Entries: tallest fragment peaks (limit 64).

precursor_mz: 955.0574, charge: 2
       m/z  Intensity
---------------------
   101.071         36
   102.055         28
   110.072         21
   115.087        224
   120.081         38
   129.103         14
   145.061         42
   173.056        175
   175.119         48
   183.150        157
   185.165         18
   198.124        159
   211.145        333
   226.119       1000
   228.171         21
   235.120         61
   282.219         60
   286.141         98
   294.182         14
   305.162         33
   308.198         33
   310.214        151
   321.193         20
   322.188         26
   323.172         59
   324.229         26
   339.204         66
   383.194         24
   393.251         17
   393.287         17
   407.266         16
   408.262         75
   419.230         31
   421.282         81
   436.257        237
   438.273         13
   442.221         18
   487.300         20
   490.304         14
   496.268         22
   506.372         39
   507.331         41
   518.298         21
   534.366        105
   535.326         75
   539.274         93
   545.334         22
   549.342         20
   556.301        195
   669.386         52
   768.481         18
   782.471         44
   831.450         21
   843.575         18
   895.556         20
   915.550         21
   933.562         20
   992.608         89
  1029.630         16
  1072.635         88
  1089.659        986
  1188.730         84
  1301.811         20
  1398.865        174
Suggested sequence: (+43.01)-ELPQPLVPPLLLPHFR
ID confidence: almost certain, 99%
Error: +0.9 ppm
Matched intensity: 86%
Cleavages seen: 14 of 15
Neutral mass: 1908.100 Da
Order taken from the database: P13-H14
Labelled peaks: 101.071 (immonium Q); 102.055 (immonium E); 110.072 (immonium H); 120.081 (immonium F); 145.061 (a1); 173.056 (b1); 175.119 (y1); 183.150 (int LP-CO); 198.124 (int PQ-CO); 211.145 (int LP); 226.119 (int PQ); 235.120 (int PH); 286.141 (b2); 294.182 (int VPP); 305.162 (y2-NH3); 308.198 (int PPL); 310.214 (int PLV); 322.188 (y2); 323.172 (int PQP); 324.229 (int PLL); 339.204 (int LPQ); 383.194 (b3); 407.266 (int PLVP); 421.282 (int PPLL); 436.257 (int LPQP); 438.273 (int QPLV); 442.221 (y3-NH3); 534.366 (int PPLLL); 535.326 (int PQPLV); 539.274 (y4-NH3); 545.334 (y9++); 556.301 (y4); 669.386 (y5); 782.471 (y6); 895.556 (y7); 992.608 (y8); 1072.635 (y9-NH3); 1089.659 (y9); 1188.730 (y10); 1301.811 (y11); 1398.865 (y12)

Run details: The sample was prepared from Homo sapiens. Experimental condition: clinical group: histologically normal; time: adult; material: monocytes; extract: basic reversed-phase peptide fractionation; method: basic reversed-phase fractionation, LTQ Orbitrap Velos; fraction: 03. Proteolysis was carried out with trypsin. Peptides were fragmented with HCD.